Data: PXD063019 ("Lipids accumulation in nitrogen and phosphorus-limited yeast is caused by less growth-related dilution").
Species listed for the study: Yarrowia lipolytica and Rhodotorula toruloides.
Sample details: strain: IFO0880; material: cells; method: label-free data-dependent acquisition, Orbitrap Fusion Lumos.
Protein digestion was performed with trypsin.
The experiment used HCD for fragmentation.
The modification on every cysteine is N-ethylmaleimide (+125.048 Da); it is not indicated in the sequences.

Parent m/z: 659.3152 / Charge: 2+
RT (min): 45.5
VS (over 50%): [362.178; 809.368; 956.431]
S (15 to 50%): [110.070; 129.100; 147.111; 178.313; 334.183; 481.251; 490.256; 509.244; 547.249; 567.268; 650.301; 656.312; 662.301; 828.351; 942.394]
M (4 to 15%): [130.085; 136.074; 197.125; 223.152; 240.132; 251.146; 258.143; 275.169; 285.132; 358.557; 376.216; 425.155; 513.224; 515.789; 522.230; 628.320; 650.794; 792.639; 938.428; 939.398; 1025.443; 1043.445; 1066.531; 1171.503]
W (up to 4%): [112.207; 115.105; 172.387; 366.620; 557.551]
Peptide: (-18.01)-EIHFFGDNTQK (0.75)
Neutral mass: 1316.616 Da
Peak assignments:
m/z 362.18: b3
m/z 809.37: y7
m/z 956.43: y8
m/z 509.24: b4
m/z 547.25: y9²⁺
m/z 662.30: y6
m/z 110.07: imm. H
m/z 481.25: a4
m/z 490.26: y4
m/z 656.31: b5
m/z 650.30: precursor-H2O²⁺
m/z 942.39: b8
m/z 129.10: y1-H2O
m/z 334.18: a3
m/z 147.11: y1
m/z 828.35: b7
m/z 1043.45: b9
m/z 1025.44: b9-H2O
m/z 628.32: a5
m/z 650.79: precursor-NH3²⁺
m/z 251.15: IH internal
m/z 1171.50: b10
m/z 258.14: y2-NH3
m/z 285.13: HF internal
m/z 275.17: y2
m/z 130.09: y1-NH3
m/z 522.23: b9²⁺
m/z 513.22: b9-H2O²⁺
m/z 223.15: IH-CO internal
m/z 938.43: y8-H2O
m/z 376.22: y3
m/z 197.13: a2